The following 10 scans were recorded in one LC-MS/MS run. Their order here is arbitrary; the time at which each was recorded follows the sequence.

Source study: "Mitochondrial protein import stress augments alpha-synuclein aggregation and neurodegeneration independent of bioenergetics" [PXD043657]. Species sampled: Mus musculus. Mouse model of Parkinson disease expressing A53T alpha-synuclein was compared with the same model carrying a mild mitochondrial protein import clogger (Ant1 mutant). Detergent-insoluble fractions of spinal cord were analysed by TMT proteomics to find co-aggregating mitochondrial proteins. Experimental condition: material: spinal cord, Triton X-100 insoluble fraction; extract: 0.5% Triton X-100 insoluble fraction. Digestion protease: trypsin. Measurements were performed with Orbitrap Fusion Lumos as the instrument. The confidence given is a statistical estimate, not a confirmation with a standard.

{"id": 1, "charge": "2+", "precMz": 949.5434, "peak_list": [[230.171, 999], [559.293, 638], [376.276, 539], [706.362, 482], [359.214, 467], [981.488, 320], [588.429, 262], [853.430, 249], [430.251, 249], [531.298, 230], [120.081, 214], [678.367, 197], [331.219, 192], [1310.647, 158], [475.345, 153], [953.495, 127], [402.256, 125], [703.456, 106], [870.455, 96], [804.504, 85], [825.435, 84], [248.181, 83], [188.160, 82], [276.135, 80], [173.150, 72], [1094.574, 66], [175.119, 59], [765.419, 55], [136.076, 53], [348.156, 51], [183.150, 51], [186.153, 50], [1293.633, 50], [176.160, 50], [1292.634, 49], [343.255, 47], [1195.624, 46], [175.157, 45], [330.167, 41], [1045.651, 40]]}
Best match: [TMT6plex]-EAEFFQLTDLVK[TMT6plex]
Match probability: 0.99
Peak labels: imm F at 120.081, tag ion at 230.171, internal FQ at 276.135, internal LTD at 330.167, a(1) at 331.219, internal AEF at 348.156, b(1) at 359.214, y(1) at 376.276, a(2) at 402.256, b(2) at 430.251, y(2) at 475.345, a(3) at 531.298, b(3) at 559.293, y(3) at 588.429, a(4) at 678.367, y(4) at 703.456, b(4) at 706.362, y(5) at 804.504, a(5) at 825.435, b(5) at 853.430, a(6) at 953.495, b(6) at 981.488, y(7) at 1045.651, b(7) at 1094.574, b(8) at 1195.624, b(9)-H2O at 1292.634, b(9)-NH3 at 1293.633, b(9) at 1310.647
Retention time: 123.5 min

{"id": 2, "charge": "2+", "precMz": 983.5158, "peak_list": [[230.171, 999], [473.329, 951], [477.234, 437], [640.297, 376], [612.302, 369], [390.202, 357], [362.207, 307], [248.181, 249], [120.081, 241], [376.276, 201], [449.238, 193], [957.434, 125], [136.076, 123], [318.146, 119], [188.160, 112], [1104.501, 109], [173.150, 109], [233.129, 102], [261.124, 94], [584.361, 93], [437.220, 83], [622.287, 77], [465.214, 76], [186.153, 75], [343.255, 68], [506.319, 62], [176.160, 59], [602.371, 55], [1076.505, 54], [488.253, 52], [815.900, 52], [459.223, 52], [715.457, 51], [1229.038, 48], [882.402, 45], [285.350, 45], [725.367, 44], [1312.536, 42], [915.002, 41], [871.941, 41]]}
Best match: [TMT6plex]-C[Carbamidomethyl]SYPYGFFLEPK[TMT6plex]
Match probability: 0.99
Peak labels: imm F at 120.081, imm Y at 136.076, tag ion at 230.171, internal YP-CO at 233.129, internal YP at 261.124, internal PYG at 318.146, a(1) at 362.207, y(1) at 376.276, b(1) at 390.202, a(2) at 449.238, b(2)-H2O at 459.223, internal PYGF at 465.214, y(2) at 473.329, b(2) at 477.234, y(3)-H2O at 584.361, y(3) at 602.371, a(3) at 612.302, b(3)-H2O at 622.287, b(3) at 640.297, y(4) at 715.457, internal PYGFFL at 725.367, b(5)-H2O at 882.402, b(6) at 957.434, a(7) at 1076.505, b(7) at 1104.501
Retention time: 109.5 min

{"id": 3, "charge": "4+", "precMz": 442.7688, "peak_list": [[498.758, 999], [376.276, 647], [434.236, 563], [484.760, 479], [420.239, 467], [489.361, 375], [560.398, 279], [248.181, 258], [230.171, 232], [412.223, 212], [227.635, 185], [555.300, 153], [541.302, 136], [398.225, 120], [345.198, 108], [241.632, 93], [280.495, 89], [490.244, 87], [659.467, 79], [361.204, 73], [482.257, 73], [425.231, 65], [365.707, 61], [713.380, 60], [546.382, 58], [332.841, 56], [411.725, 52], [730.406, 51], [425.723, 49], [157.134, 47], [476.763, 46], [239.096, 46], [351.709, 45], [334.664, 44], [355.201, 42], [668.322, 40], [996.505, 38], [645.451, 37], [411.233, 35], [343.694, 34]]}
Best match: [TMT6plex]-NRETHEIVALK[TMT6plex]
Match probability: 0.99
Peak labels: tag ion at 230.171, b(6) 3+ at 332.841, b(4) 2+ at 365.707, y(1) at 376.276, b(5)-H2O 2+ at 425.231, b(5)-NH3 2+ at 425.723, b(5) 2+ at 434.236, y(2) at 489.361, b(6)-NH3 2+ at 490.244, b(6) 2+ at 498.758, b(7) 2+ at 555.300, y(3) at 560.398, y(4) at 659.467, b(4)-NH3 at 713.380, b(4) at 730.406, b(6) at 996.505
Retention time: 56.6 min

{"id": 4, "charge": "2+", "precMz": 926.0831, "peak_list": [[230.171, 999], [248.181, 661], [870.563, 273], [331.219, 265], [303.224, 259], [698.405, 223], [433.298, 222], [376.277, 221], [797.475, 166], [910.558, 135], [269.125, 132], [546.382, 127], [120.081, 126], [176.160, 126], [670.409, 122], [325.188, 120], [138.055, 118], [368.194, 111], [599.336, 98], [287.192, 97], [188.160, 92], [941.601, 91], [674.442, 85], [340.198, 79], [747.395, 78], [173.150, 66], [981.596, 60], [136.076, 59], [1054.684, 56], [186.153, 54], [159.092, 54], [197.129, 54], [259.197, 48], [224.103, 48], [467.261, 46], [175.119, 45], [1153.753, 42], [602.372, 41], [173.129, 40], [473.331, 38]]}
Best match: [TMT6plex]-TPNGVVLAPVQLGK[TMT6plex]
Match probability: 0.99
Peak labels: internal PV at 197.129, tag ion at 230.171, internal PNG at 269.125, a(1) at 303.224, internal PVQ at 325.188, b(1) at 331.219, internal PNGV at 368.194, y(1) at 376.277, y(2) at 433.298, internal PNGVV at 467.261, y(3) at 546.382, b(4) at 599.336, a(5) at 670.409, y(4) at 674.442, b(5) at 698.405, b(6) at 797.475, y(6) at 870.563, b(7) at 910.558, y(7) at 941.601, b(8) at 981.596, y(8) at 1054.684, y(9) at 1153.753
Retention time: 94.1 min

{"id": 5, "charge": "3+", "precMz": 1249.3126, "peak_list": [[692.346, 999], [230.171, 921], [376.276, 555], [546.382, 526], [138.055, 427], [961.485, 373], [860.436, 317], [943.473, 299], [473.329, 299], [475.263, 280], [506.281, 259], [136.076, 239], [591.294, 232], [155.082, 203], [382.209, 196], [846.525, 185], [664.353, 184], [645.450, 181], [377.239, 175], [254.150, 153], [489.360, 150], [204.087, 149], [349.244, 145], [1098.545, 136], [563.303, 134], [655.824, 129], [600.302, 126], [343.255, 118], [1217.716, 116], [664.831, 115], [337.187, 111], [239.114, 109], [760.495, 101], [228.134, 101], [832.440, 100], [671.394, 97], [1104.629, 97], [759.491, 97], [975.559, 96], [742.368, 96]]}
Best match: [TMT6plex]-FEGEPATHTQPGVQLQSNTYDLQESNVGLK[TMT6plex]
Match probability: 0.99
Peak labels: imm Y at 136.076, internal PG at 155.082, internal VQ at 228.134, tag ion at 230.171, internal TH at 239.114, internal PGV at 254.150, a(1) at 349.244, y(1) at 376.276, b(1) at 377.239, internal QPGV at 382.209, y(2) at 489.360, b(2) at 506.281, y(3) at 546.382, b(3) at 563.303, b(9)-H2O 2+ at 591.294, b(9) 2+ at 600.302, y(4) at 645.450, a(4) at 664.353, b(4) at 692.346, y(5) at 759.491, a(6) at 832.440, y(6) at 846.525, b(6) at 860.436, b(7)-H2O at 943.473, b(7) at 961.485, y(7) at 975.559, b(8) at 1098.545
Retention time: 96.3 min

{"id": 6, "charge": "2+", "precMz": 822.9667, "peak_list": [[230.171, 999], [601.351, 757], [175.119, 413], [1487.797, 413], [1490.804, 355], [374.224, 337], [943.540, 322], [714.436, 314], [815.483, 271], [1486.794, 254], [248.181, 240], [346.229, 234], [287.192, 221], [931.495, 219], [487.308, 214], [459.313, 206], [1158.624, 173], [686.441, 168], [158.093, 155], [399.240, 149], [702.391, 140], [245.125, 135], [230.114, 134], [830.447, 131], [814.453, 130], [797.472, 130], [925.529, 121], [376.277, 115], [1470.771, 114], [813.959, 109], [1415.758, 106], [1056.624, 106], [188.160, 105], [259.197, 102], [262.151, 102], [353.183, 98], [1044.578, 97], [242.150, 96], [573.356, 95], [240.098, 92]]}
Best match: [TMT6plex]-GSLNLTQLQQASR
Match probability: 0.99
Peak labels: y(1)-NH3 at 158.093, y(1) at 175.119, internal TQ at 230.114, tag ion at 230.171, internal QL at 242.150, y(2)-NH3 at 245.125, a(1) at 259.197, y(2) at 262.151, b(1) at 287.192, a(2) at 346.229, b(2) at 374.224, a(3) at 459.313, b(3) at 487.308, a(4) at 573.356, b(4) at 601.351, a(5) at 686.441, y(6) at 702.391, b(5) at 714.436, b(6)-H2O at 797.472, prec-H2O 2+ at 813.959, prec-NH3 2+ at 814.453, b(6) at 815.483, y(7) at 830.447, b(7)-H2O at 925.529, y(8) at 931.495, b(7) at 943.540, y(9) at 1044.578, b(8) at 1056.624, y(10) at 1158.624
Retention time: 81.4 min

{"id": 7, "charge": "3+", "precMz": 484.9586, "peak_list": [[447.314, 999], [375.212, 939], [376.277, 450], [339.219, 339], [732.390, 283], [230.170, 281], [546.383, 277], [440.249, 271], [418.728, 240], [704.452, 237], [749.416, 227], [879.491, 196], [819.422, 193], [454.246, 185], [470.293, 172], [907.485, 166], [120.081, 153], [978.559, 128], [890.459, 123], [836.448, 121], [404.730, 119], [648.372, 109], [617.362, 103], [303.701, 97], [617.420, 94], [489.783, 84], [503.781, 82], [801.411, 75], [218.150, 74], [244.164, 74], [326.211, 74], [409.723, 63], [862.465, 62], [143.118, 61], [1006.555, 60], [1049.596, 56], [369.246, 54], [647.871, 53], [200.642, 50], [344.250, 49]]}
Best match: [TMT6plex]-RTFDSAVAK[TMT6plex]
Match probability: 0.99
Peak labels: imm F at 120.081, tag ion at 230.170, b(2) 2+ at 244.164, b(4) 2+ at 375.212, y(1) at 376.277, b(5)-H2O 2+ at 409.723, b(5) 2+ at 418.728, y(2) at 447.314, b(6) 2+ at 454.246, b(2)-NH3 at 470.293, b(7) 2+ at 503.781, y(3) at 546.383, b(3)-NH3 at 617.362, y(4) at 617.420, y(5) at 704.452, b(4)-NH3 at 732.390, b(4) at 749.416, b(5)-NH3 at 819.422, b(5) at 836.448, a(6) at 879.491, b(6)-NH3 at 890.459, b(6) at 907.485, a(7) at 978.559, b(7) at 1006.555
Retention time: 51.4 min

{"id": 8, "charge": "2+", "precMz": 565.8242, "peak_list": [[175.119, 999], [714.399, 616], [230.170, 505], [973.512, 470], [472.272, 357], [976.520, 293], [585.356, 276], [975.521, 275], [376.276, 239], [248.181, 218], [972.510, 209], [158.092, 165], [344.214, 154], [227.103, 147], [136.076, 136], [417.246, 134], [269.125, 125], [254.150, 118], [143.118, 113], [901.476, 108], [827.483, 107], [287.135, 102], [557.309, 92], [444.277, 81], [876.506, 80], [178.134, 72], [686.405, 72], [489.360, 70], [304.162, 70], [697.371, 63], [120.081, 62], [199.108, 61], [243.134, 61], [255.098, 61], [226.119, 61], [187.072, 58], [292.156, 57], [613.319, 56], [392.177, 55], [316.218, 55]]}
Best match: [TMT6plex]-NQLEIER
Match probability: 0.99
Peak labels: y(1)-NH3 at 158.092, y(1) at 175.119, tag ion at 230.170, internal LE at 243.134, y(2)-NH3 at 287.135, y(2) at 304.162, a(1) at 316.218, b(1) at 344.214, y(3) at 417.246, a(2) at 444.277, b(2) at 472.272, prec-NH3 2+ at 557.309, b(3) at 585.356, a(4) at 686.405, b(4)-NH3 at 697.371, b(4) at 714.399, b(5) at 827.483
Retention time: 47.6 min

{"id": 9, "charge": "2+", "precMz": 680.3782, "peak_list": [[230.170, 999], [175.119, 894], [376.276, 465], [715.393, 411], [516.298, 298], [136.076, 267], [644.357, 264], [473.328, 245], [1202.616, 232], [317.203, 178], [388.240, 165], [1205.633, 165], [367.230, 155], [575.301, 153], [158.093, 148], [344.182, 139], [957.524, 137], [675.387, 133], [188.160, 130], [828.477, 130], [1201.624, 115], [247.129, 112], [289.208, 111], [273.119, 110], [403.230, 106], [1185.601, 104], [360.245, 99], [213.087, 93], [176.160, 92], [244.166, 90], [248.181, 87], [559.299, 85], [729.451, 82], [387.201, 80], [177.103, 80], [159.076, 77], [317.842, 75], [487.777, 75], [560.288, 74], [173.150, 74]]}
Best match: [TMT6plex]-SAQQALELDR
Match probability: 0.99
Peak labels: y(1)-NH3 at 158.093, y(1) at 175.119, tag ion at 230.170, y(2)-NH3 at 273.119, a(1) at 289.208, b(1) at 317.203, a(2) at 360.245, b(2) at 388.240, y(3) at 403.230, b(3) at 516.298, b(4) at 644.357, b(5) at 715.393, b(6) at 828.477, b(7) at 957.524
Retention time: 63.8 min

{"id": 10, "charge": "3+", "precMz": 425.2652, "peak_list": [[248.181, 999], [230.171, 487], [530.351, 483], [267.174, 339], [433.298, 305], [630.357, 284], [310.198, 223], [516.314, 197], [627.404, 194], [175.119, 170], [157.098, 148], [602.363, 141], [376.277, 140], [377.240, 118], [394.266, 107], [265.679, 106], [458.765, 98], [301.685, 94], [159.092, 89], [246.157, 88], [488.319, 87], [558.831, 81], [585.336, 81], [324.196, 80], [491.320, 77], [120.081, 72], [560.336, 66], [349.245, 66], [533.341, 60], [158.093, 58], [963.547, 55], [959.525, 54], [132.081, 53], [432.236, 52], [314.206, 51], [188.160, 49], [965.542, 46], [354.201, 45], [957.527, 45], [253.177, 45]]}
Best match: [TMT6plex]-FRNPPGK[TMT6plex]
Match probability: 0.99
Peak labels: imm F at 120.081, tag ion at 230.171, y(3) 2+ at 265.679, b(2) 2+ at 267.174, y(4) 2+ at 314.206, b(3) 2+ at 324.196, a(1) at 349.245, y(1) at 376.277, b(1) at 377.240, y(2) at 433.298, b(2)-NH3 at 516.314, y(3) at 530.351, b(2) at 533.341, y(4) at 627.404, b(3)-NH3 at 630.357
Retention time: 38.3 min